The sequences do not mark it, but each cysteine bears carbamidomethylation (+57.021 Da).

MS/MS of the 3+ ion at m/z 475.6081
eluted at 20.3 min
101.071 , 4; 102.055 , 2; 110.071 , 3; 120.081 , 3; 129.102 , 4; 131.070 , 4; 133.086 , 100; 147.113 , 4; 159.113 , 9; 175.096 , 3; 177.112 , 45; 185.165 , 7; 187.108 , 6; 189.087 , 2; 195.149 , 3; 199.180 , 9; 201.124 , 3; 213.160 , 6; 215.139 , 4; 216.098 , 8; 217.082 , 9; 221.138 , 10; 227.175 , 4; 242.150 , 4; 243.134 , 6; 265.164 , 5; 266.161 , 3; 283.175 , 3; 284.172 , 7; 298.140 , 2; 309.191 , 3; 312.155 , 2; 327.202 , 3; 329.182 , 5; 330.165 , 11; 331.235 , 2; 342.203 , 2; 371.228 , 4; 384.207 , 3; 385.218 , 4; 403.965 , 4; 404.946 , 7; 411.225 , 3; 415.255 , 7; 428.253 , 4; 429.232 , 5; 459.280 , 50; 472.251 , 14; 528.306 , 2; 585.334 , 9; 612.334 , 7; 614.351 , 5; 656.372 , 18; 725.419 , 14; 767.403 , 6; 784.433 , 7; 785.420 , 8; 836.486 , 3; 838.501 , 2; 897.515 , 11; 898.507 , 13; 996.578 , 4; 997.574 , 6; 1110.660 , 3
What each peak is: y1 +K (147.113); y2 +H (284.172); y3 +T (385.218); y4 +S (472.251); y5 +I (585.334); y6 +A (656.372); y7 +Q (784.433); y8 +L (897.515); y9 +V (996.578); b2 +VS (187.108); b4 +Q[Deamidated]L (429.232); b5 +V (528.306); y1-H2O (129.102); y2-H2O (266.161); y7-NH3 (767.403); y7-NH3(2+) (384.207); b3-H2O (298.140); b4-H2O (411.225); a2 (159.113); int. SQ[Deamidated]L-H2O (312.155); int. SQ[Deamidated]L (330.165); int. Q[Deamidated]LV (342.203); imm(Q) (101.071); imm(H) (110.071)
Peptide candidates:
* VSQ[Deamidated]LVLQAISTHK 0.75
* VSQLVLQ[Deamidated]AISTHK 0.20
Same sequence; the site is what is uncertain.
Source protein: Testis-specific H1 histone (H1-7, Q75WM6)
Location: 60-72

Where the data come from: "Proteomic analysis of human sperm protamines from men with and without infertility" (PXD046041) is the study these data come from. Origin (species): Homo sapiens. Sample conditions: material: sperm; extract: acid-extracted protamines, gel bands of protamine 1 and 2. Digestion was done with trypsin. Acquisition was done on Orbitrap Fusion Lumos.